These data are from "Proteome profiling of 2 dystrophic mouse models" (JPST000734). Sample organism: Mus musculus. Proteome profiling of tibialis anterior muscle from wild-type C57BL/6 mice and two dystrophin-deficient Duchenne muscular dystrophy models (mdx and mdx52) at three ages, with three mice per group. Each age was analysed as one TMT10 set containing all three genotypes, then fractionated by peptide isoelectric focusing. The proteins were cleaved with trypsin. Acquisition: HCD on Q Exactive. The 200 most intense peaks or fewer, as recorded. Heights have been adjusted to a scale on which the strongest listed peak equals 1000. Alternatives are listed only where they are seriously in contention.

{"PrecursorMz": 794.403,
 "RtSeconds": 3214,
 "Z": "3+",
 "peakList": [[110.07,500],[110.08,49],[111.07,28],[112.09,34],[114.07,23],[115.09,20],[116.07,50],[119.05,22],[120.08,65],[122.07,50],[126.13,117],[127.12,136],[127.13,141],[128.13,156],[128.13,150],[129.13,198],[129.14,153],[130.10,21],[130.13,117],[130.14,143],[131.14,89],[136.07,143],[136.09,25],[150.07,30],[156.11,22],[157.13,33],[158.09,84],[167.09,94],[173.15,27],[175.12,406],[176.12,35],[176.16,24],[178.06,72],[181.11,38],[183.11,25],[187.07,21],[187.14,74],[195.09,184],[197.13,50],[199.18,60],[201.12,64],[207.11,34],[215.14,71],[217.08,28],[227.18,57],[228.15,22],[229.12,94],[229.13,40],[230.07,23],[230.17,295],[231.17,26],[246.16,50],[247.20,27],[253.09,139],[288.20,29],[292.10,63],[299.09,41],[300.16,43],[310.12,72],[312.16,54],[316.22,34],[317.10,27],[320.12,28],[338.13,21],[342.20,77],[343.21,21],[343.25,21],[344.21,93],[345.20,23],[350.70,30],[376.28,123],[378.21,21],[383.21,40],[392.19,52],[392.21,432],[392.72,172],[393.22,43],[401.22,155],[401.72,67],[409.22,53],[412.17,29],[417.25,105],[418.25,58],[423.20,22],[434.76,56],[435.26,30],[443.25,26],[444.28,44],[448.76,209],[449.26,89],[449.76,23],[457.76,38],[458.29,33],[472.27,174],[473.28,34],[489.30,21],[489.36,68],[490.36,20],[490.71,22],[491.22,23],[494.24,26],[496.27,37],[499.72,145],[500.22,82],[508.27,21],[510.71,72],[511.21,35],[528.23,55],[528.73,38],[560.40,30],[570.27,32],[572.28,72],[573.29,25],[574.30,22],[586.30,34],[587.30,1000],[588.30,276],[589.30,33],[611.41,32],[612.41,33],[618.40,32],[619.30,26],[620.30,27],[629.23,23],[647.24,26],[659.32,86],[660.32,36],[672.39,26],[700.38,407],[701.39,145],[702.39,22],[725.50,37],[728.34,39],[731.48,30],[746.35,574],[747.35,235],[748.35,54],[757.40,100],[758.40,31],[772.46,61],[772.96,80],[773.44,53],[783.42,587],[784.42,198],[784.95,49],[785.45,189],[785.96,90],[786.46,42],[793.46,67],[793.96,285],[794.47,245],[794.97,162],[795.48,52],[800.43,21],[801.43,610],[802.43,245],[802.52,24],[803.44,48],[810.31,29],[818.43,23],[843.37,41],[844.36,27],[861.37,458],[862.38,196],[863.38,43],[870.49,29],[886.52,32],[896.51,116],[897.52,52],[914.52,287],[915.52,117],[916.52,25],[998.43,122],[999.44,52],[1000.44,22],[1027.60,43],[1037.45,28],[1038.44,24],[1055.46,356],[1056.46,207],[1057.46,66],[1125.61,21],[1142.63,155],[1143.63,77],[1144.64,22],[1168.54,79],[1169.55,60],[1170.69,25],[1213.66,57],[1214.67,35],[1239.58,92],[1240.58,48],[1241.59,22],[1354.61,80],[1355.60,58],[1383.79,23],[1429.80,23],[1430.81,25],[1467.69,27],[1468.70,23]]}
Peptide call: [TMT6plex]-NGADLTLLDALGHDSSYYAR
Estimated confidence: 99%
Modifications: a TMT 6/10/11-plex tag on the N-terminus; Elemental formula: C101[13C]4H162N27[15N]O35; Intensity explained: 72%; Source protein: Uveal autoantigen with coiled-coil domains and ankyrin repeats (Uaca, Q8CGB3); Organism: Mus musculus; Residues whose order the peaks leave open: G2-A3
Identified fragments: y1 +R = 175.12 | y2 +A = 246.16 | y3 +Y = 409.22 | y4 +Y = 572.28 | y5 +S = 659.32 | y6 +S = 746.35 | y7 +D = 861.37 | y8 +H = 998.43 | y8^2+ = 499.72 | y9 +G = 1055.46 | y9^2+ = 528.23 | y10 +L = 1168.54 | y11 +A = 1239.58 | y12 +D = 1354.61 | y13 +L = 1467.69 | b1 +[TMT6plex]-N = 344.21 | b3 +GA = 472.27 | b4 +D = 587.30 | b5 +L = 700.38 | b6 +T = 801.43 | b7 +L = 914.52 | b8 +L = 1027.60 | b9 +D = 1142.63 | b10 +A = 1213.66 | b14^2+ = 818.43 | y1-NH3 = 158.09 | y2-NH3 = 229.13 | y3-NH3 = 392.19 | y6-H2O = 728.34 | y7-H2O = 843.37 | y7-NH3 = 844.36 | y8-H2O^2+ = 490.71 | y9-H2O = 1037.45 | b4-NH3 = 570.27 | b6-H2O = 783.42 | b7-H2O = 896.51 | a1 = 316.22 | a3 = 444.28 | a5 = 672.39 | a6 = 773.44 | a7 = 886.52 | int. GH-CO = 167.09 | int. AD = 187.07 | int. LT-CO = 187.14 | int. GH = 195.09 | int. LT-H2O = 197.13 | int. LL-CO = 199.18 | int. DL-CO = 201.12 | int. LT = 215.14 | int. LL = 227.18 | int. DL = 229.12 | int. HD = 253.09 | int. ADL = 300.16 | int. GHD = 310.12 | int. SSY-H2O = 320.12 | int. SSY = 338.13 | int. LLD = 342.20 | int. LGHD = 423.20 | int. DLTL = 443.25 | H immonium = 110.07 | R-NH3 immonium = 112.09 | Y immonium = 136.07 | tag ion = 230.17 | reporter ion = 126.13 | reporter ion = 127.12 | reporter ion = 127.13 | reporter ion = 128.13 | reporter ion = 128.13 | reporter ion = 129.13 | reporter ion = 129.14 | reporter ion = 130.13 | reporter ion = 130.14 | reporter ion = 131.14 | H immonium isotope = 111.07 | y1 isotope = 176.12 | tag ion isotope = 231.17 | int. LLD isotope = 343.21 | b3 isotope = 473.28 | y8-H2O^2+ isotope = 491.22 | y8^2+ isotope = 500.22 | y9^2+ isotope = 528.73 | y4 isotope = 573.29 | b4 isotope = 588.30 | b4 2nd isotope = 589.30 | y5 isotope = 660.32 | b5 isotope = 701.39 | b5 2nd isotope = 702.39 | y6 isotope = 747.35 | y6 2nd isotope = 748.35 | b6-H2O isotope = 784.42 | b6 isotope = 802.43 | b6 2nd isotope = 803.44 | y7 isotope = 862.38 | y7 2nd isotope = 863.38 | b7-H2O isotope = 897.52 | b7 isotope = 915.52 | b7 2nd isotope = 916.52 | y8 isotope = 999.44 | y8 2nd isotope = 1000.44 | y9 isotope = 1056.46 | y9 2nd isotope = 1057.46 | b9 isotope = 1143.63 | b9 2nd isotope = 1144.64 | y10 isotope = 1169.55 | b10 isotope = 1214.67 | y11 isotope = 1240.58 | y11 2nd isotope = 1241.59 | y12 isotope = 1355.60 | y13 isotope = 1468.70